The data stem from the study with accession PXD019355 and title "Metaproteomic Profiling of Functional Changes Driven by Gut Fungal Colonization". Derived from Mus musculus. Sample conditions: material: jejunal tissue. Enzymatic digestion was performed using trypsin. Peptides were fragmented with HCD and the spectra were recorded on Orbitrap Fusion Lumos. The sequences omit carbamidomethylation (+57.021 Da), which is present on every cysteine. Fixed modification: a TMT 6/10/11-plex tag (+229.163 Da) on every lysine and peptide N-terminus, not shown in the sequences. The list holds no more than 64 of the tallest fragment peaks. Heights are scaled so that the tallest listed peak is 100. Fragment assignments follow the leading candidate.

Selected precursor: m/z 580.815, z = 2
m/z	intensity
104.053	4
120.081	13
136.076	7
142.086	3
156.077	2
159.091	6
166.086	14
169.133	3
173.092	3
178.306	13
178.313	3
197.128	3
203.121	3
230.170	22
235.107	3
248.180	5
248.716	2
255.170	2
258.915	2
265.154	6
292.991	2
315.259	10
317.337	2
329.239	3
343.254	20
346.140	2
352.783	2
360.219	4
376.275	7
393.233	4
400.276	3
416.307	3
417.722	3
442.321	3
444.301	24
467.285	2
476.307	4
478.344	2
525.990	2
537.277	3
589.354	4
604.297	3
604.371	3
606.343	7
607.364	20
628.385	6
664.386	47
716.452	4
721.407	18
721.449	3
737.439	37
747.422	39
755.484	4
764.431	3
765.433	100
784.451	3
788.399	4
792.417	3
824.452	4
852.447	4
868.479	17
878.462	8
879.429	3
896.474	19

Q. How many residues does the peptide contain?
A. 8 residues.

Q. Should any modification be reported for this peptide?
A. No, none to report.

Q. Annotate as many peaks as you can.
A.
- 166.086: y1 +F
- 265.154: y2 +V
- 343.254: b1 +L
- 444.301: b2 +T
- 607.364: b3 +Y
- 664.386: b4 +G
- 765.433: b5 +T
- 896.474: b6 +M
- 589.354: b3-H2O
- 747.422: b5-H2O
- 878.462: b6-H2O
- 315.259: a1
- 416.307: a2
- 737.439: a5
- 868.479: a6
- 104.053: immonium M
- 120.081: immonium F
- 136.076: immonium Y
- 230.170: whole tag

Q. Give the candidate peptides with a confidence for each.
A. LTYGTMVF
Est. probability: 0.99

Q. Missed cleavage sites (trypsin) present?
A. No.